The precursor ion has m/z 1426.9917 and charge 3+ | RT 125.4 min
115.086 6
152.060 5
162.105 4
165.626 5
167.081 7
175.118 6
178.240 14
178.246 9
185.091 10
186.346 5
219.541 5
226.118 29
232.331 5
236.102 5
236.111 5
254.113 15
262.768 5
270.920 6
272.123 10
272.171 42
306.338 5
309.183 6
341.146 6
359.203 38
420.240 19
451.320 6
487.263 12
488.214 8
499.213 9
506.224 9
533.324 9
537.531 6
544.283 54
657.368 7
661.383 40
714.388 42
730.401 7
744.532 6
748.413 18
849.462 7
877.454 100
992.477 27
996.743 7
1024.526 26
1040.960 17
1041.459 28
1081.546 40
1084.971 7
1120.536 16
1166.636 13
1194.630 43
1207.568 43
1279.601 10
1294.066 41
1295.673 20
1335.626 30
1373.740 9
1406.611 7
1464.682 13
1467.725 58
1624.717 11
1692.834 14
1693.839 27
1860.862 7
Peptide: (+304.21)-DLQSEFGITGDPQPSSFSPSSWC(+57.02)Q(+0.98)GASQDYGLGGASPR (confidence 65%) / (+304.21)-DLQSEFGITGDPQPSSFSPSSWC(+57.02)QGASQDYGLGGASPR with an M+1 precursor (confidence 35%)
Either deamidation, or the instrument picked a heavier isotope.
Organism: Homo sapiens; Neutral mass: 4277.953 Da
Matched peaks for the first candidate:
115.086 6 ?
152.060 5 ?
162.105 4 ?
165.626 5 ?
167.081 7 int PS-18
175.118 6 y_1
178.240 14 ?
178.246 9 ?
185.091 10 int PS
186.346 5 ?
219.541 5 ?
226.118 29 int PQ
232.331 5 ?
236.102 5 ?
236.111 5 ?
254.113 15 int PSS-18
262.768 5 ?
270.920 6 ?
272.123 10 int PSS
272.171 42 y_2
306.338 5 ?
309.183 6 ?
341.146 6 int DPQ
359.203 38 y_3
420.240 19 b_1
451.320 6 ?
487.263 12 y_5
488.214 8 ?
499.213 9 ?
506.224 9 int PSSFS
533.324 9 b_2
537.531 6 ?
544.283 54 y_6
657.368 7 y_7
661.383 40 b_3
714.388 42 y_8
730.401 7 b_4-18
744.532 6 ?
748.413 18 b_4
849.462 7 a_5
877.454 100 b_5
992.477 27 y_10
996.743 7 ?
1024.526 26 b_6
1040.960 17 ?
1041.459 28 y_20^2
1081.546 40 b_7
1084.971 7 y_21^2
1120.536 16 y_11
1166.636 13 a_8
1194.630 43 b_8
1207.568 43 y_12
1279.601 10 ?
1294.066 41 y_25^2
1295.673 20 b_9
1335.626 30 y_14
1373.740 9 ?
1406.611 7 y_27^2
1464.682 13 ?
1467.725 58 b_11
1624.717 11 ?
1692.834 14 b_13
1693.839 27 b_13 M+1
1860.862 7 ?

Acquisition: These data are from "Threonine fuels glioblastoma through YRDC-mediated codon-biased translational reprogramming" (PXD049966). Sample organism: Homo sapiens. The sample: strain: GSC456; material: glioblastoma stem cells; health: glioblastoma; fraction: 04. Digestion was done with trypsin. Mass spectrometer: Orbitrap Fusion Lumos. Fragmentation method: HCD.